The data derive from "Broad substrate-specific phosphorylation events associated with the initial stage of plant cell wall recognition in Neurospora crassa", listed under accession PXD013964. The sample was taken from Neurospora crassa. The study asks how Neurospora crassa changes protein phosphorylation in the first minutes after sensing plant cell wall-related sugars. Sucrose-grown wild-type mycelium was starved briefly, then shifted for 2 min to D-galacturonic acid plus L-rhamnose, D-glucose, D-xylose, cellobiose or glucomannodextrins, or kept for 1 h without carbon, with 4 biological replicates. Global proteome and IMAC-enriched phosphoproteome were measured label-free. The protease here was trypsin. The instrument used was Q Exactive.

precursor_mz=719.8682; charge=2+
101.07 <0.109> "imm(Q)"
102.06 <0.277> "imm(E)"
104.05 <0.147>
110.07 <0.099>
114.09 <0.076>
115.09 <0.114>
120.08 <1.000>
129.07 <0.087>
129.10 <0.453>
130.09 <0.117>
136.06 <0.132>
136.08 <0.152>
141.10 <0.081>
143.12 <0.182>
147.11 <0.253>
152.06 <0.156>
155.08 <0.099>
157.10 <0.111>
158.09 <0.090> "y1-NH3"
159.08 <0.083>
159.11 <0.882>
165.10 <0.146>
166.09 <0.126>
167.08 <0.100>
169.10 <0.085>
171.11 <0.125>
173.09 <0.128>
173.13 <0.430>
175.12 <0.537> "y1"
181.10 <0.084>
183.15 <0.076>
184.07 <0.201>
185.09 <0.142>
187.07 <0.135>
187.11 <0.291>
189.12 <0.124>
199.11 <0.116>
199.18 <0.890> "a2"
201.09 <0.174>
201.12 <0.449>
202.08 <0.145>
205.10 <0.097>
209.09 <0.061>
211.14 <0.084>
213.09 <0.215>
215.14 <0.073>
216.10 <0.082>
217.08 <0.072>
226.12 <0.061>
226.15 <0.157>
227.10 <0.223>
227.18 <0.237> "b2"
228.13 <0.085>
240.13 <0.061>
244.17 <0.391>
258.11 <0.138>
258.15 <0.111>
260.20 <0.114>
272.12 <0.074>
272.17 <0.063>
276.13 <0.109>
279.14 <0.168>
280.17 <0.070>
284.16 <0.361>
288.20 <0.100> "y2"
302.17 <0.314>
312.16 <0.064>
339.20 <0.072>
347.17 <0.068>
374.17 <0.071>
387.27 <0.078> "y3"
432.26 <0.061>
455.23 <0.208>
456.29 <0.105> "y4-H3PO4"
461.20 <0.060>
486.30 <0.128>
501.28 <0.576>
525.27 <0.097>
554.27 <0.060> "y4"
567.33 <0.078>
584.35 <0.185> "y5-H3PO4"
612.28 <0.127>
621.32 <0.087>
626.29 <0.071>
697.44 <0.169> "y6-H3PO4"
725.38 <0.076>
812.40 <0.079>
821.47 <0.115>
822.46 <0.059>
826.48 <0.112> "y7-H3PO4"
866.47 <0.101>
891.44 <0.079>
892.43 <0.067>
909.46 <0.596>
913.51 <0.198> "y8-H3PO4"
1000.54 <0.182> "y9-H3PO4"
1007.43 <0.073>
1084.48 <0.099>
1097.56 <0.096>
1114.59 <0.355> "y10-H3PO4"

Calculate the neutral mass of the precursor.
From (m/z − 1.00728) × 2 we get 1437.722 Da.

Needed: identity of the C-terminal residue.
Arginine, written R.

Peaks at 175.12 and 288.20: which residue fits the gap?
The spacing comes out at 113.08. That corresponds to leucine or isoleucine (L/I), residue mass 113.08.

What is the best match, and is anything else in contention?
1) LINSSEIQS[Phospho]VLR	99%

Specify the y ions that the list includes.
y1, y2, y3 and y4.

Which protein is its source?
60S ribosomal protein L4-A (NCU03757, Q1K7B7), residues 288 to 299.

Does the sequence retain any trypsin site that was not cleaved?
No site was missed.

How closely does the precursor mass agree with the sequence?
By calculation the m/z is 719.8687, which means an error of -0.7 ppm.